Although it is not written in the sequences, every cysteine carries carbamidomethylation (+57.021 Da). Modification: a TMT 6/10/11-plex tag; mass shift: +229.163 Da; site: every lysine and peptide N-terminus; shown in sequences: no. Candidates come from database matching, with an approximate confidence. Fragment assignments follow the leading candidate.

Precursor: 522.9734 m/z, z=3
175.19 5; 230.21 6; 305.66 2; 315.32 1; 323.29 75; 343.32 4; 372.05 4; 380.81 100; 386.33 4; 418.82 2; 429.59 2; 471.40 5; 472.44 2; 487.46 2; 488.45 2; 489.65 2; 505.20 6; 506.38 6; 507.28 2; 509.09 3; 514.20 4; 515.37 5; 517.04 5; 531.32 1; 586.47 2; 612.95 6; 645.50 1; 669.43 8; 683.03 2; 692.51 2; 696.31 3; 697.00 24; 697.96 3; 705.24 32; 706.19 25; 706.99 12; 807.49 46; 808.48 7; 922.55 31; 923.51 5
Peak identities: 175.19 = y_1; 315.32 = a_1; 323.29 = y_3++; 343.32 = b_1; 380.81 = y_4++; 506.38 = b_2; 507.28 = b_2 M+1; 515.37 = y_2-NH3; 517.04 = precursor-H2O+++; 612.95 = y_7++; 645.50 = y_3; 692.51 = b_3; 697.00 = b_7++; 807.49 = b_4; 808.48 = b_4 M+1; 922.55 = b_5; 923.51 = b_5 M+1
Peptide matches:
* LYWDDLKR: 0.99
Chemical formula: C68[13C]8H117N15[15N]2O18
Monoisotopic mass: 1565.8972 Da
Intensity explained: 71%
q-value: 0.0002
Species: Homo sapiens
Neutral mass: 1565.898 Da
Residues whose order the peaks leave open: L6-K7

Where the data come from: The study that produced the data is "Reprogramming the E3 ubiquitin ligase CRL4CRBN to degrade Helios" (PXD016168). The sample originates from Homo sapiens. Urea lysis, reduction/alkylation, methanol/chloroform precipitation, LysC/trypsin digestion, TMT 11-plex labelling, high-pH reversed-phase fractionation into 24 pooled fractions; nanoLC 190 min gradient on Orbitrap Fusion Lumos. Experimental condition: run type: fraction series; strain: Jurkat; material: cells; health: T-cell acute lymphoblastic leukemia cell line; time: 4 hours; tmt channels: vehicle (DMSO) x3, ALV1 1 µM, ALV2 1 µM; fraction: 20. The protease here was trypsin. Tandem mass spectra were obtained on Orbitrap Fusion Lumos by means of CID fragmentation. Fragments were measured at unit resolution, so match them within 0.5 m/z.